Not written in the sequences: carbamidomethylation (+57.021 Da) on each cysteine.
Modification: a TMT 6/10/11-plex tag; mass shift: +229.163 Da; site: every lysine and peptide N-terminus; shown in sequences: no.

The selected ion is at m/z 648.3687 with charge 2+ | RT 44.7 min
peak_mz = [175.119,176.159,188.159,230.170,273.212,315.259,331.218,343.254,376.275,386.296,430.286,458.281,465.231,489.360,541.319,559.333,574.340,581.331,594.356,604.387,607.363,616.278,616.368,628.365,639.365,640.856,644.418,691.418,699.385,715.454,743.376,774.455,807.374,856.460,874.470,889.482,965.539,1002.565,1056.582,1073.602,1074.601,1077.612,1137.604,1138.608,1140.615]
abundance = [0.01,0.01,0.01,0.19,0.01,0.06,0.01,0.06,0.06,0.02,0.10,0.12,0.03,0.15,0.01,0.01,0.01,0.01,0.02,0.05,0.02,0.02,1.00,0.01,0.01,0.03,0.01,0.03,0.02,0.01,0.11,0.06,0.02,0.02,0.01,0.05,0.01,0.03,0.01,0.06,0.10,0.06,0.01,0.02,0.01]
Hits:
#1 LDM[+15.9949]SDLK 0.99
Mods: oxidation on M3
Formula: C50[13C]8H100N10[15N]2O18S
Error: +1.6 ppm
Share of listed intensity explained: 77%
Backbone bonds with an ion: 6 of 6
Measured neutral mass: 1294.723 Da
Peak assignments:
* 230.170 = whole tag
* 315.259 = a1
* 343.254 = b1
* 376.275 = y1
* 430.286 = a2
* 458.281 = b2
* 489.360 = y2
* 541.319 = b3-CH4SO
* 604.387 = y3
* 616.368 = p-CH4SO^2+
* 639.365 = p-H2O^2+
* 691.418 = y4
* 743.376 = b5-CH4SO
* 774.455 = y5-CH4SO
* 807.374 = b5
* 856.460 = b6-CH4SO
* 889.482 = y6-CH4SO

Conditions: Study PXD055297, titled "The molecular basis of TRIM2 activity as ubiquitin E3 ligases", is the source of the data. Species listed for the study: Homo sapiens and Mus musculus. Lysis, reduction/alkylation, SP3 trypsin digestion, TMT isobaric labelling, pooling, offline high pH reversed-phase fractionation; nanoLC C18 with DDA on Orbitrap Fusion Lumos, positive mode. The sample: method: TMT isobaric labelling, high pH reversed-phase fractionation, nanoLC-MS/MS DDA; fraction: fraction 11. The digesting enzyme was trypsin. The method of fragmentation was HCD.